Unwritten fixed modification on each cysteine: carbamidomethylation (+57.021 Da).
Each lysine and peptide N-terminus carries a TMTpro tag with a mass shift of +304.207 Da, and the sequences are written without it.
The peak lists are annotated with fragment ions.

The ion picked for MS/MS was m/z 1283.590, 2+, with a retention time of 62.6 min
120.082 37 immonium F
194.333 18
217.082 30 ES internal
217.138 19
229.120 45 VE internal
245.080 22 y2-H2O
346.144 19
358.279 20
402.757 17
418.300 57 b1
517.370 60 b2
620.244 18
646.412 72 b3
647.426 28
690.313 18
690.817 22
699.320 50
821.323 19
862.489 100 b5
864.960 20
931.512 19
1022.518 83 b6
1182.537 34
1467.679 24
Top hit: LVESECCQSSLVEMIFSED (0.90)
PTMs: only the fixed ones | Elemental formula: C101[13C]7H173N23[15N]2O40S3 | Theoretical neutral mass: 2565.1609 Da | Explained intensity: 59% | Protein match: Thioredoxin domain-containing protein 17 (Txndc17, Q9CQM5) | Organism: Mus musculus | Precursor neutral mass: 2565.165 Da | Order not shown by the fragments: S4-E5, C7-D19

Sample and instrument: Species: Mus musculus. Sample conditions: material: medial prefrontal cortex. Protein cleavage by trypsin. Measurements were performed with Orbitrap Fusion Lumos as the instrument.